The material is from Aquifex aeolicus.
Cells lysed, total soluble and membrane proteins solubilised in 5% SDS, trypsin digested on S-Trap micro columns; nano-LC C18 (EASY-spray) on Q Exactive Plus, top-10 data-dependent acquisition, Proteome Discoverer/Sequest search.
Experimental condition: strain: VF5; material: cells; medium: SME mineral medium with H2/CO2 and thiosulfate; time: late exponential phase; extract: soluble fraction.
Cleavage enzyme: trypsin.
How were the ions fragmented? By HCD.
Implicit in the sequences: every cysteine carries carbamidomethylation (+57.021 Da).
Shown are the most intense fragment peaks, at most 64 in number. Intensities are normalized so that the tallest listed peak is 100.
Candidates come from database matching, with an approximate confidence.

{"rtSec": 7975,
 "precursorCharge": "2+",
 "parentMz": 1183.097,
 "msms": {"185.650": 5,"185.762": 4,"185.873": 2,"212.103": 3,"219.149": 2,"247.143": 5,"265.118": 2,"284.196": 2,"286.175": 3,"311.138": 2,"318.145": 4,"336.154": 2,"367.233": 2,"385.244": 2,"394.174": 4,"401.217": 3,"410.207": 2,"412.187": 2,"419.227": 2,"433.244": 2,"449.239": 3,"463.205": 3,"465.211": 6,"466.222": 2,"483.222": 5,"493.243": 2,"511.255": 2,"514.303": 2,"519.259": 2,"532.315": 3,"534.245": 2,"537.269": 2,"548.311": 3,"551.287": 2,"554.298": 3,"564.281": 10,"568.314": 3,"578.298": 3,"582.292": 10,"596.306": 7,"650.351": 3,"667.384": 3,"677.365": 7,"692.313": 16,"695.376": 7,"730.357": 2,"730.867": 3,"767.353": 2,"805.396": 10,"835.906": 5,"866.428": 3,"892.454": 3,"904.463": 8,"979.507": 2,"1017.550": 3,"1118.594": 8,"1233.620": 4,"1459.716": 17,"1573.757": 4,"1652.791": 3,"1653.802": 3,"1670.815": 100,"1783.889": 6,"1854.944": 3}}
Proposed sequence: VFYTALPNPEDTIVIGTAGCAR - 0.99
Modifications: only the fixed ones | Molecular formula: C105H165N27O33S | Theoretical neutral mass: 2364.1784 Da | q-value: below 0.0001 | From protein: Ferredoxin oxidoreductase beta subunit (forB2, O67230) | Location: 62-83 | Species: Aquifex aeolicus | Stretches of unproven order: V1-F2, P9-E10, G16-T17, G19-R22
Ions assigned: internal PN (212.103); a2 (219.149); b2 (247.143); internal YT (265.118); internal TAL (286.175); internal FY (311.138); internal YTA-H2O (318.145); internal YTA (336.154); internal FYT-H2O (394.174); b3 (410.207); internal FYT (412.187); internal YTAL (449.239); y4 (463.205); internal FYTA (483.222); b4-H2O (493.243); b4 (511.255); y5 (534.245); y11-NH3++ (551.287); a5 (554.298); b5-H2O (564.281); b5 (582.292); a6 (667.384); b6-H2O (677.365); y7 (692.313); b6 (695.376); y14++ (730.357); y8 (805.396); y16++ (835.906); y17++ (892.454); y9 (904.463); y10 (1017.550); y11 (1118.594); y12 (1233.620); y14 (1459.716); y15 (1573.757); y16-H2O (1652.791); y16-NH3 (1653.802); y16 (1670.815); y17 (1783.889); y18 (1854.944)